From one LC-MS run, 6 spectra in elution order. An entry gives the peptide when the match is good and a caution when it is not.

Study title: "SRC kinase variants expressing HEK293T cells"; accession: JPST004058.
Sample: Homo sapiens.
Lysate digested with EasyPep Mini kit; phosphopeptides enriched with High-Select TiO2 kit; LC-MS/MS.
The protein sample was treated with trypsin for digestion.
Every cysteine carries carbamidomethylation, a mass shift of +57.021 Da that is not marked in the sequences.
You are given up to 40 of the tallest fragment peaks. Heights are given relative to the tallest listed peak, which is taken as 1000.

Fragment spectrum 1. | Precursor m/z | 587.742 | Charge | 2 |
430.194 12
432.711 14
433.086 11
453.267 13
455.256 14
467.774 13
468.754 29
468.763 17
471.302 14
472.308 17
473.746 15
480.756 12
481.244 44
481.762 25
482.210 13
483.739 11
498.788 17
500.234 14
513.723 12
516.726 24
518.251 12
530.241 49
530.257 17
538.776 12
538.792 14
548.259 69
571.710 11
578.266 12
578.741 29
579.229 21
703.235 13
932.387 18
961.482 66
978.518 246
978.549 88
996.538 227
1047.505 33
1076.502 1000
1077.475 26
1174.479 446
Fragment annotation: no assignments
ID: unknown

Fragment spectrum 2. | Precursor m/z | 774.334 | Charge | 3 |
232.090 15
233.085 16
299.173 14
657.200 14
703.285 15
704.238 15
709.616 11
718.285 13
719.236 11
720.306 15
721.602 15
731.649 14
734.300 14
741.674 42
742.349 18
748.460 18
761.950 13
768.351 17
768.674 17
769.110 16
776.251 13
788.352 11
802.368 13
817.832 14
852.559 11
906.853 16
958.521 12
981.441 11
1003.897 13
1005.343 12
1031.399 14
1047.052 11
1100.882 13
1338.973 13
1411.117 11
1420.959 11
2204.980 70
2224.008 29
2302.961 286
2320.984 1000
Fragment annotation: no assignments
ID: unassigned

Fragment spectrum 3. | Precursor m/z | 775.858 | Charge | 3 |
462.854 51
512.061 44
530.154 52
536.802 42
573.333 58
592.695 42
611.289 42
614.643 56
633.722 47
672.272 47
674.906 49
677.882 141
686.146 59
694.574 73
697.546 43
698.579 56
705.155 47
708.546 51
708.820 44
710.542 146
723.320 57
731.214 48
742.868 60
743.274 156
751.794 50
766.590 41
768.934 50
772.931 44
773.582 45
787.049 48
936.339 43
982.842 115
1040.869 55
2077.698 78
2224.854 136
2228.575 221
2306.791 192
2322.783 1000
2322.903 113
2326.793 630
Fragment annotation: no assignments
ID: unassigned

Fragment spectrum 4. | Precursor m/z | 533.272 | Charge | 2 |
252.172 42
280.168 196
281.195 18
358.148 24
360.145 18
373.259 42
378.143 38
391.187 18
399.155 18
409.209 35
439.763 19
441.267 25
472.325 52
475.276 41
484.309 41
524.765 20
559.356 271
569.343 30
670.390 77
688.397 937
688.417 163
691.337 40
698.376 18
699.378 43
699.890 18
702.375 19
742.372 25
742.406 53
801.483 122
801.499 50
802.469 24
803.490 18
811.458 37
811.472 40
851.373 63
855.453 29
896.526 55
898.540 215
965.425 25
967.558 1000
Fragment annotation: no assignments
ID: no reliable match

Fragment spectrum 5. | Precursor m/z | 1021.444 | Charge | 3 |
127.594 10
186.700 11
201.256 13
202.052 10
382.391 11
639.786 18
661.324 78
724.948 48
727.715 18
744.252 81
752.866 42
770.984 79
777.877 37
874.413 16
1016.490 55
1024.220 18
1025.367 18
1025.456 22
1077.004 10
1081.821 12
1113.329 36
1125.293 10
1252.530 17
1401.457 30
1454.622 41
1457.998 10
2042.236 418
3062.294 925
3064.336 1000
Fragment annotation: no assignments
ID: unidentified

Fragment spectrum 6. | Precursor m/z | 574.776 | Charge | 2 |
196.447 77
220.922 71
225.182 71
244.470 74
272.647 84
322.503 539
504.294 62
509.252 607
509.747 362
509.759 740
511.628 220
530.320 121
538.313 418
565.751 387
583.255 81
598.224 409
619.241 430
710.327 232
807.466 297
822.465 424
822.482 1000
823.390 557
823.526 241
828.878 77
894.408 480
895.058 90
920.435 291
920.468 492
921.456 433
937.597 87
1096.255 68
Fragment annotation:
- y7, 823.39
- y8, 920.44
ID: VEPPHENGNR [tentative, 60%]; alternatively anything else [tentative, 40%]